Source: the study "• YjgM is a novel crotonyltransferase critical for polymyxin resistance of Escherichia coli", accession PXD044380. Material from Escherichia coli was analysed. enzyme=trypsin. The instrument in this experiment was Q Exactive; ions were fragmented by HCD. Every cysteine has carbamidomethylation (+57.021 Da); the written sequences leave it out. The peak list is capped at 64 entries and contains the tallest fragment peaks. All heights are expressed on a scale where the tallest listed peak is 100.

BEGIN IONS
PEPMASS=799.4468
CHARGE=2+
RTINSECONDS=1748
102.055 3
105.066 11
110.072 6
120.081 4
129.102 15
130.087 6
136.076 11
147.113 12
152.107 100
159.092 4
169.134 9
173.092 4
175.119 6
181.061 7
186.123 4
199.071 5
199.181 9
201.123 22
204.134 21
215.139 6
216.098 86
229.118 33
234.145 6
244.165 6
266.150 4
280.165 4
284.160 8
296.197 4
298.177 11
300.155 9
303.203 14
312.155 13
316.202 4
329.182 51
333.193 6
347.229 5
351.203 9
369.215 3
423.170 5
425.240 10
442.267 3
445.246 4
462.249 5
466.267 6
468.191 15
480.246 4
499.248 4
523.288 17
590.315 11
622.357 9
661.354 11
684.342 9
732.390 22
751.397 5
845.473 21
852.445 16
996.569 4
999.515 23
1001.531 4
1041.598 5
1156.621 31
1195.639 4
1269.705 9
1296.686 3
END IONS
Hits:
1. SQLIDK[Crotonyl]IAAGADISK - very high, 99%
Calculated monoisotopic mass: 1596.8723 Da; Cleavages seen: 11 of 14; Source protein: DNA-binding protein HU-beta (hupB, P0ACF6); Location: 4-18; Organism: Escherichia coli; Order taken from the database: S1-Q2, G10-D12
Peak assignments:
216.10,b2
329.18,b3
1156.62,y11
732.39,y8
845.47,y9
129.10,y1-H2O
312.16,b3-NH3
147.11,y1
661.35,y7
590.32,y6
425.24,b4-NH3
1269.71,y12
300.16,internal ADI
234.15,y2
130.09,y1-NH3
1041.60,y10
199.07,b2-NH3
347.23,y3
442.27,b4